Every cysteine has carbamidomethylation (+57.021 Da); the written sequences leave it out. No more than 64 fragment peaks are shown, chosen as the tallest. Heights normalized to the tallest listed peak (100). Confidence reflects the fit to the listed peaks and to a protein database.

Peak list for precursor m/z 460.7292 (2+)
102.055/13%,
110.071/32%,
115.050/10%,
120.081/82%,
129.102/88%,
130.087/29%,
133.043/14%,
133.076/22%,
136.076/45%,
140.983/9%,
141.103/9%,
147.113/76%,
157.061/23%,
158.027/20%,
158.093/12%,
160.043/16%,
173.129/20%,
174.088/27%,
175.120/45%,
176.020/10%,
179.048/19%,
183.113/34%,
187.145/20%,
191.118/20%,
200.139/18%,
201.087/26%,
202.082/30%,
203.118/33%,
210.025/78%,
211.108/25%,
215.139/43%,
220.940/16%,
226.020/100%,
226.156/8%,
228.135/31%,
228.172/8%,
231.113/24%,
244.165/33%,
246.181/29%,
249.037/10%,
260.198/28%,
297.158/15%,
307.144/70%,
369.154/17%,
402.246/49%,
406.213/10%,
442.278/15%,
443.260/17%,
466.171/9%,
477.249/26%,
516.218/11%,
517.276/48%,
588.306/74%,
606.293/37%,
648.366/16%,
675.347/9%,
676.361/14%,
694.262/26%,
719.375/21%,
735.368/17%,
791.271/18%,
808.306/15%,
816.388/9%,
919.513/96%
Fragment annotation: 102.055 E immonium, 129.102 y1-18, 130.087 y1-17, 133.043 C(cam) immonium, 147.113 y1, 174.088 a2, 202.082 b2, 297.158 b3-18, 307.144 y2, 406.213 y3, 477.249 y4, 606.293 y5, 719.375 y6
Best candidate: NSIEAVCK
Match confidence: 99%
Alternatives: n/a
Molecular formula: C37H65N11O14S | Monoisotopic mass: 919.4433 Da | Precursor error: +0.6 ppm | Share of listed intensity explained: 24% | Bonds covered: 6 of 7 | Observed mass: 919.444 Da

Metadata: Protein cleavage by trypsin. These spectra were measured on Orbitrap Fusion. Fragments with a clear isotope pattern were recalculated as singly charged ions.